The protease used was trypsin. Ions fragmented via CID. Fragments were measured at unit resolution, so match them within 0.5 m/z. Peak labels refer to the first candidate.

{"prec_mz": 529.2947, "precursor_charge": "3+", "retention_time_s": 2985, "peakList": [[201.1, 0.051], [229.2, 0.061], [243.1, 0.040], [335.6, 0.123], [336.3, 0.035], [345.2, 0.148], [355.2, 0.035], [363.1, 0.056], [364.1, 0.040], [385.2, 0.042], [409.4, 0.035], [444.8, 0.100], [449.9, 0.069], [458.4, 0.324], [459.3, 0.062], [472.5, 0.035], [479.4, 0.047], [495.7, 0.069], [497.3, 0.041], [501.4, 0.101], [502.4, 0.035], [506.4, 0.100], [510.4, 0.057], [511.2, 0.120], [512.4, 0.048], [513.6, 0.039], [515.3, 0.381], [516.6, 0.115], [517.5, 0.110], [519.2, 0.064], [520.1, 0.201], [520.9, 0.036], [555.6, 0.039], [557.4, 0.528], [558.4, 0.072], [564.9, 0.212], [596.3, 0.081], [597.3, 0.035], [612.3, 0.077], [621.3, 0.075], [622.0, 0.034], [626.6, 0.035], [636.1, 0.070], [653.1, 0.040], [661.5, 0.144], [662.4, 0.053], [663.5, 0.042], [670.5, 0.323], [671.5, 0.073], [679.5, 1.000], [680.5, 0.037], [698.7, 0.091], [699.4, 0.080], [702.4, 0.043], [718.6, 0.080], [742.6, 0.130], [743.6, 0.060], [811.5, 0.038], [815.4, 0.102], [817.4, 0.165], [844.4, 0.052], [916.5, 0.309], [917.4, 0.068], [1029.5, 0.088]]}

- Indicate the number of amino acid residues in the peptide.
  14 residues long.

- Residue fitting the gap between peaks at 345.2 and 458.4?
  Gap: 113.2 | Match: leucine or isoleucine (L/I) | Residue mass: 113.1

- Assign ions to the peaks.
  345.2,y3
458.4,y4
557.4,y5
670.5,y6
636.1,y11 2+
679.5,y12 2+
229.2,b2
817.4,b7
409.4,b7 2+
916.5,b8
1029.5,b9
515.3,b9 2+
564.9,b10 2+
621.3,b11 2+
506.4,b9-H2O 2+
201.1,a2
459.3,y4 isotope
558.4,y5 isotope
671.5,y6 isotope
917.4,b8 isotope

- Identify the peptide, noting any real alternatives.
  DLSEDKEVIVIPTK
Chance of being right: 99%

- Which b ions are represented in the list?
  b2, b7, b8, b9, b10 and b11.